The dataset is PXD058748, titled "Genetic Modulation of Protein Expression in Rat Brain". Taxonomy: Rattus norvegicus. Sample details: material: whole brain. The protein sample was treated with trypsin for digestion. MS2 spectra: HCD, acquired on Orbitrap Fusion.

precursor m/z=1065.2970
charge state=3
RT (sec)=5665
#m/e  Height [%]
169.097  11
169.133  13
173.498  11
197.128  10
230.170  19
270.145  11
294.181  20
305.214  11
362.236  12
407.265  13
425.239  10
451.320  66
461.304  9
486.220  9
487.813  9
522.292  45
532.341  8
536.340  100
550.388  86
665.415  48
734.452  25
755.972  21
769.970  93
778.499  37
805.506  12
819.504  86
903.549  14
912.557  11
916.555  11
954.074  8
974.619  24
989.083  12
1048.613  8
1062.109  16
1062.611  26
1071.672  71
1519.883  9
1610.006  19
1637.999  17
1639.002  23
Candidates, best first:
- (+304.21)-GVAGALRPLLQSAVPATSEPPVLDVK(+304.21) (very strong)
Modified residues: a TMTpro tag on the N-terminus and a TMTpro tag on K26
Formula: C132[13C]14H247N33[15N]4O41
Calculated monoisotopic mass: 3192.8731 Da
Error: -1.2 ppm
Matched intensity: 91%
From protein: Cytochrome b-c1 complex subunit Rieske, mitochondrial (Uqcrfs1, P20788)
Residues: 21-46
Residues whose order the peaks leave open: G4-S12, P15-A16, S18-E19, P21-V22
Annotation: internal PA = 169.097, internal VP-CO = 169.133, internal VP = 197.128, internal PAT = 270.145, internal PPV = 294.181, whole tag = 305.214, b1 = 362.236, internal PPVL = 407.265, internal PVLD = 425.239, y1 = 451.320, b2 = 461.304, internal PATSE = 486.220, y6++ = 487.813, internal PPVLD = 522.292, b3 = 532.341, y7++ = 536.340, y2 = 550.388, y3 = 665.415, b12++ = 734.452, b13++ = 769.970, y4 = 778.499, b14++ = 819.504, b16++ = 903.549, b7-NH3 = 912.557, b17++ = 954.074, y6 = 974.619, b18-NH3++ = 989.083, b19++ = 1062.109, b19++ isotope = 1062.611, y7 = 1071.672, a14 = 1610.006, b14 = 1637.999, b14 isotope = 1639.002